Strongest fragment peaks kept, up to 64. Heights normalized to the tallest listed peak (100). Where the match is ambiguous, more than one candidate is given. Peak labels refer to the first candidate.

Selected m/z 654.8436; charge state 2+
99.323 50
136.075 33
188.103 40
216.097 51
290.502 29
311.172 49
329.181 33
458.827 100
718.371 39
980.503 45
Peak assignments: 136.075 [imm. Y] | 188.103 [a2] | 216.097 [b2] | 311.172 [b3-H2O] | 329.181 [b3] | 718.371 [y6] | 980.503 [y8]
Interpretation: NTLYVSQLNEK
Conf.: 90%
Elemental formula: C57H93N15O20; Precursor mass error: +0.4 ppm; Bond coverage: 3 of 10; Neutral mass: 1307.673 Da

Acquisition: Organism(s): Saccharomyces cerevisiae. Experimental condition: strain: BY4741; material: cells; genotype: NAT3-protein A tagged; treatment: bait Nat3p (NatB); extract: IgG affinity purification of translating ribosomes (sel-TRAP). Digest: trypsin. Spectra were acquired by HCD fragmentation; the instrument was Q Exactive.